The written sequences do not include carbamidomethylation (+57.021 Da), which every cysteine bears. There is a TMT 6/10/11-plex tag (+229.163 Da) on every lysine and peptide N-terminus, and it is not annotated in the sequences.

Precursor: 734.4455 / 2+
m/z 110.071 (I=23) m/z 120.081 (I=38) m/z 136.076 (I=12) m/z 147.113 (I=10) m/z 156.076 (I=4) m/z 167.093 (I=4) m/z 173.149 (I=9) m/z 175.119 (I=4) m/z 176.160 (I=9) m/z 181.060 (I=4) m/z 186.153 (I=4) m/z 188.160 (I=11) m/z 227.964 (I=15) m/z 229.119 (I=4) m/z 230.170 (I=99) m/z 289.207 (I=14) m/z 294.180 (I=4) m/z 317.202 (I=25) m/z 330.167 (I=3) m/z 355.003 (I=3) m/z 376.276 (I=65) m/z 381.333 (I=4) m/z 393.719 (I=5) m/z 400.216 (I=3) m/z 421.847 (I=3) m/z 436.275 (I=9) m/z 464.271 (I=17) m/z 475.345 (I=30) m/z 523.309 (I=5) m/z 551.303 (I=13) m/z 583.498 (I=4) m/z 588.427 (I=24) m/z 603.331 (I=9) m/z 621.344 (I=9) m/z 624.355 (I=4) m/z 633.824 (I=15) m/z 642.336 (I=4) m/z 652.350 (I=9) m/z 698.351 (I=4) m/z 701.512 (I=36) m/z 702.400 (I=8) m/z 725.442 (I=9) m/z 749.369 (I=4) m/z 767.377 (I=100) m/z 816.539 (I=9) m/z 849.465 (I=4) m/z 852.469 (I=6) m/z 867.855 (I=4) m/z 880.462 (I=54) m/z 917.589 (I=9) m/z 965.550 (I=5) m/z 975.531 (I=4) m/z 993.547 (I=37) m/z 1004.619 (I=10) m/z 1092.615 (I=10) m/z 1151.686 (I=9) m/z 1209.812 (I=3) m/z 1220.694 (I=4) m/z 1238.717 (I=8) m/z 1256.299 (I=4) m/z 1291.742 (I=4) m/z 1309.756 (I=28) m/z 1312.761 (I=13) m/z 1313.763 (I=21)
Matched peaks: 120.081 is immonium F, 229.119 is int(DL), 230.170 is intact tag, 289.207 is a1, 317.202 is b1, 330.167 is int(TDL), 376.276 is y1, 436.275 is a2, 464.271 is b2, 475.345 is y2, 523.309 is a3, 551.303 is b3, 588.427 is y3, 624.355 is a4, 652.350 is b4, 701.512 is y4, 725.442 is prec-H2O^2+, 749.369 is b5-H2O, 767.377 is b5, 816.539 is y5, 852.469 is a6, 880.462 is b6, 917.589 is y6, 965.550 is a7, 975.531 is b7-H2O, 993.547 is b7, 1004.619 is y7, 1092.615 is b8, 1151.686 is y8
Candidates, best first:
#1 SFSTDLLVK (firm, 99%)
Modifications: only the fixed ones
Precursor error: +1.0 ppm
Share of listed intensity explained: 71%
Cleavages seen: 8 of 8
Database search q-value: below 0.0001
Precursor neutral mass: 1466.876 Da
Order not shown by the fragments: none

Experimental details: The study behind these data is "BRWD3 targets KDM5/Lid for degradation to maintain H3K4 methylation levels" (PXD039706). The sample derives from Drosophila melanogaster. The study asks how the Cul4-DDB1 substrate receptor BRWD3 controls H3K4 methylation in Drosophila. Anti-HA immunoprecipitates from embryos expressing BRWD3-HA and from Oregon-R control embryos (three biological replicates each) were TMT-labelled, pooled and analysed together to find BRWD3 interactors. Sample conditions: material: embryos; time: 18-24 h after egg laying; extract: anti-HA immunoprecipitation; mixed conditions: BRWD3-HA IP and Oregon-R control IP, 3 replicates each. The enzyme used for digestion was trypsin. For these measurements the instrument was Orbitrap Fusion and fragmentation was done by HCD.